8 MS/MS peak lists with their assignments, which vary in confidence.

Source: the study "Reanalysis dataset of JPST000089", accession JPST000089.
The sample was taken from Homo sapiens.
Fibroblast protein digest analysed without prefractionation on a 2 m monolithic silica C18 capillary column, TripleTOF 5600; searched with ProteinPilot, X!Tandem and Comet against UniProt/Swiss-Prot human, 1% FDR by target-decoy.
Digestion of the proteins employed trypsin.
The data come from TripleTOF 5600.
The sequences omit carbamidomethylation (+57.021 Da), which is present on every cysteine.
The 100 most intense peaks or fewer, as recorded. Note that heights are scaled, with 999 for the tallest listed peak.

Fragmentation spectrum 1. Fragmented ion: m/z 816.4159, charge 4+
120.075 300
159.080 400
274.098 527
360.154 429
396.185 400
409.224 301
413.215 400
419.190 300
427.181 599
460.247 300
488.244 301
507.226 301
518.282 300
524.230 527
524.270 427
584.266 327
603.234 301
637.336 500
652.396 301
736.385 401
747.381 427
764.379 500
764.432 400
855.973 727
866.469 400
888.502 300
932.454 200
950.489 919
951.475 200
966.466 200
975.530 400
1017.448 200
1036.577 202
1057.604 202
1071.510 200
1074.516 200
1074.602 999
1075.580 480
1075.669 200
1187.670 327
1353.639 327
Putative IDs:
1) EGIHVLDWPFDDGAPPSNQIVDDWLSLVK (0.90)
Precursor error: +11.1 ppm | Observed mass: 3261.634 Da
Peak annotations: y9 at 1074.602; b8 at 950.489; y15++ at 855.973; b9++ at 524.270; a2 at 159.080; y8 at 975.530; y10 at 1187.670; b5-H2O at 518.282

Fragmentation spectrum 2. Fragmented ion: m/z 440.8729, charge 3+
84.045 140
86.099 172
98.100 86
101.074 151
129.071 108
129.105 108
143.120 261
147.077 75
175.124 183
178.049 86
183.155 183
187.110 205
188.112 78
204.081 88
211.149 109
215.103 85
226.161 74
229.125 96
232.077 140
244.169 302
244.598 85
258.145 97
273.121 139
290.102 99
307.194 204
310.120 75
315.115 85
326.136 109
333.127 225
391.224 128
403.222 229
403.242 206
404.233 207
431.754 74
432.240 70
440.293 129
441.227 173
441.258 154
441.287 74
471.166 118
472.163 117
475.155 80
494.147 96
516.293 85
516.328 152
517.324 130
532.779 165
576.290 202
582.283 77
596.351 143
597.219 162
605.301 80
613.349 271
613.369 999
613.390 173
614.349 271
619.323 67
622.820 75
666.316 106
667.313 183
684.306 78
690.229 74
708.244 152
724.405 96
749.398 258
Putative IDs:
1) CATCSQPILDR (0.90)
Precursor error: +0.5 ppm | Observed mass: 1319.597 Da
Peak annotations: y5 at 613.369; y3 at 403.222; b3 at 333.127; y5++ at 307.194; imm. L/I at 86.099; b6 at 708.244; y5-NH3 at 596.351; imm. Q-NH3 at 84.045; b2 at 232.077; y2-NH3 at 273.121; y6-NH3 at 724.405; a2 at 204.081; b3-H2O at 315.115; b6-H2O at 690.229

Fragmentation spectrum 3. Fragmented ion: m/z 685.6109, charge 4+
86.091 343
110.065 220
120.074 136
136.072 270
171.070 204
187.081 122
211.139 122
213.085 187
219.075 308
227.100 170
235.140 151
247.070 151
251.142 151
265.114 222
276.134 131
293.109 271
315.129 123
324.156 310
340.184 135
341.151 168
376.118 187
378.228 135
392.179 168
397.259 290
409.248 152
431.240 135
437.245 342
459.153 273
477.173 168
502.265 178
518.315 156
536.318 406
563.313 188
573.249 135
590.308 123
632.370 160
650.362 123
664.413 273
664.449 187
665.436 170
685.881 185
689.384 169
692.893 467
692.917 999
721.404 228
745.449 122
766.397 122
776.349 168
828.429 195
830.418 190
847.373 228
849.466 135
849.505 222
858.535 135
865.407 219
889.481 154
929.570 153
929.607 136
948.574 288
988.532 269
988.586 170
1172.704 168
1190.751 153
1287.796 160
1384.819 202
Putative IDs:
1) DMETIGFAVYEVPPELVGQPAVHLK (0.90)
Precursor error: +5.7 ppm | Observed mass: 2738.414 Da
Peak annotations: y13++ at 692.893; int(PPEL) at 437.245; int(PPE) at 324.156; y3 at 397.259; y9 at 948.574; b4-H2O at 459.153; y6 at 664.413; b8-H2O at 847.373; y8 at 849.505; y13 at 1384.819; b3 at 376.118; b4 at 477.173; y11-H2O at 1172.704; int(PAVHL) at 518.315; b2 at 247.070; int(GFA) at 276.134

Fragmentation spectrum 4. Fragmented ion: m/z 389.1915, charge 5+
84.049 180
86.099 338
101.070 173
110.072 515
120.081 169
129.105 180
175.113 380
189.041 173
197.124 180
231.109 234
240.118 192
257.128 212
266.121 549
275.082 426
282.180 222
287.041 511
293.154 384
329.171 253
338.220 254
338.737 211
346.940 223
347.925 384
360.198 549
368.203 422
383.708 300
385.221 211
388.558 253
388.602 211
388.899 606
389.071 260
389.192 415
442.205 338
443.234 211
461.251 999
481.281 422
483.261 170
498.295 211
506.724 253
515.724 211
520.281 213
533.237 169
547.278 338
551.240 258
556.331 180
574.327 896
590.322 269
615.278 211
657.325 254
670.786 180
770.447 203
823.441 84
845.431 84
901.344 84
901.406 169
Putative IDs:
1) KAGQLSQGAAEEDHGCRK (0.90)
Precursor error: +4.5 ppm | Observed mass: 1940.921 Da
Peak annotations: imm. H at 110.072; b5-NH3 at 481.281; precursor^5 at 389.192; imm. L/I at 86.099; y7-H2O++ at 442.205; y9++ at 551.240; y5 at 657.325; y5++ at 329.171; y8-H2O++ at 506.724; b4 at 385.221; b5 at 498.295; y8++ at 515.724; y11++ at 615.278; y12-NH3++ at 670.786; imm. Q at 101.070; b3-H2O++ at 120.081; y7 at 901.406; b9-H2O at 823.441

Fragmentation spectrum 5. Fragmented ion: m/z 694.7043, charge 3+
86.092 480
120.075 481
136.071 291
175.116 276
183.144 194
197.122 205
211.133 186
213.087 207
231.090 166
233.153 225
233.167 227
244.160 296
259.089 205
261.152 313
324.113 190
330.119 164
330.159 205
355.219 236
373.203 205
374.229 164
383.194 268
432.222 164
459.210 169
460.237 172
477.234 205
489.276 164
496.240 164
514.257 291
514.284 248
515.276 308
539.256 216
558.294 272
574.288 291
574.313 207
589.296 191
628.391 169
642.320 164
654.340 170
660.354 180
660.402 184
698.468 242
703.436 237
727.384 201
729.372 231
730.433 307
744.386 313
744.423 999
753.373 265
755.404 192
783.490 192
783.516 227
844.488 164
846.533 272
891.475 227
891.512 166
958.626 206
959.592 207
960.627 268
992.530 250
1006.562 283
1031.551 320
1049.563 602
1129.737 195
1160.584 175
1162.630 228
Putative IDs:
1) LFSEIQTTLGTFGLNGLDR (0.90)
Precursor error: +5.6 ppm | Observed mass: 2081.091 Da
Peak annotations: y7 at 744.386; y5 at 574.288; y1 at 175.116; y9 at 992.530; y11 at 1162.630; a2 at 233.167; y8 at 891.475; b4 at 477.234; y7-NH3 at 727.384

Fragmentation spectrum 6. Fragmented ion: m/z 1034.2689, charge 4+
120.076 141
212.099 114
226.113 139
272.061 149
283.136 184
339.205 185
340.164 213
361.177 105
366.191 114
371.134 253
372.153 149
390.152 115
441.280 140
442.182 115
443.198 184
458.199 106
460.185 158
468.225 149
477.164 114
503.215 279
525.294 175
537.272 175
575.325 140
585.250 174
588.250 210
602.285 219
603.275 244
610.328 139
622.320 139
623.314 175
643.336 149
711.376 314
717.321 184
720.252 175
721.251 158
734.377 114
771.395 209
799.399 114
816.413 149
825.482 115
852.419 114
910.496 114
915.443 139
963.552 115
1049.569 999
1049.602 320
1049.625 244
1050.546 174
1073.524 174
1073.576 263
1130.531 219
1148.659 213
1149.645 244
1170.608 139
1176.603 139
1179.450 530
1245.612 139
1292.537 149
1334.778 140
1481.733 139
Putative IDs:
1) ECVAQGCCVDLFLFPNQYVDVATLSVVPQLTGGSVYK (0.60)
2) none of these (0.40)
Observed mass: 4133.046 Da
Peak annotations: y10 at 1049.569; b10 at 1179.450; y7 at 711.376; b3-H2O at 371.134; int(PNQ) at 340.164; y11 at 1148.659; b5 at 588.250; int(PQL) at 339.205; y10++ at 525.294; b4 at 460.185; b11 at 1292.537; y6 at 610.328; b4-H2O at 442.182; int(GCCV) at 477.164

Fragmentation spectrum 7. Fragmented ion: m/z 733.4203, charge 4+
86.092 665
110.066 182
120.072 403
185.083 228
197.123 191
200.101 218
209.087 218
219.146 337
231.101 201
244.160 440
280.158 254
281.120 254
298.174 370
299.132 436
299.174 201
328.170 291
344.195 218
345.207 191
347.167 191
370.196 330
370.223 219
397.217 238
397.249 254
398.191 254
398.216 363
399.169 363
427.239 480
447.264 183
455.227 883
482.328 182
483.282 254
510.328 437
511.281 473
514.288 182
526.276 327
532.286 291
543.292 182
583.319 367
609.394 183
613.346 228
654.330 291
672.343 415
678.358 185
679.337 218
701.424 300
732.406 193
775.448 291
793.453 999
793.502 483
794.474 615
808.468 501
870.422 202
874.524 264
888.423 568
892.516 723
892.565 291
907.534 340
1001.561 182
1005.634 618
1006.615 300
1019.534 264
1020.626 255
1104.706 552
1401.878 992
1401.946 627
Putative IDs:
1) EPFVAQFSLPSNVLPSLVLVPLHTTPK (0.90)
Precursor error: +6.9 ppm | Observed mass: 2929.652 Da
Peak annotations: y7 at 793.453; b4-H2O at 455.227; y8 at 892.516; b8-H2O at 888.423; int(PSLVL) at 510.328; int(PSN) at 299.132; b6 at 672.343; y8+++ at 298.174; y5 at 583.319; b5-H2O at 526.276; y13++ at 701.424; b6-H2O at 654.330; y7-H2O at 775.448; y8-H2O at 874.524; b9 at 1019.534; b2-H2O at 209.087; int(PFV) at 344.195; y3 at 345.207; y11++ at 609.394; int(PFVAQ) at 543.292

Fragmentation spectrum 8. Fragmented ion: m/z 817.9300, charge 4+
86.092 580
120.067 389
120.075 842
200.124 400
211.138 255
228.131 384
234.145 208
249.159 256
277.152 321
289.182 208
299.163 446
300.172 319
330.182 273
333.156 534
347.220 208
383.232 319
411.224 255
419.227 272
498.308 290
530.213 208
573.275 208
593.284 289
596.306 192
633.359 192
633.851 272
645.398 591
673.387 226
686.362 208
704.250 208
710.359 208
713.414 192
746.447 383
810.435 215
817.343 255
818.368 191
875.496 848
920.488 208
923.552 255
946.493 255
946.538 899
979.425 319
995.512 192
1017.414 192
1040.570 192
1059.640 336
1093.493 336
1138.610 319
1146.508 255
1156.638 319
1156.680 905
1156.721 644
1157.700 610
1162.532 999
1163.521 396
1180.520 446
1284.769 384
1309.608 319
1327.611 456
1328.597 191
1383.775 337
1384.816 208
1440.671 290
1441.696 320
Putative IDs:
1) YLLGNNSSEDSFLFANIVQPLAETGLQLSK (0.90)
Precursor error: +7.5 ppm | Observed mass: 3267.691 Da
Peak annotations: b11-H2O at 1162.532; y9 at 946.538; y8 at 875.496; y6 at 645.398; int(FAN) at 333.156; b12 at 1327.611; b11 at 1180.520; y7 at 746.447; y13 at 1383.775; b10 at 1093.493; b2 at 277.152; y11 at 1156.638; b13 at 1440.671; y12-H2O++ at 633.851; a2 at 249.159; int(PLAE) at 411.224; y2 at 234.145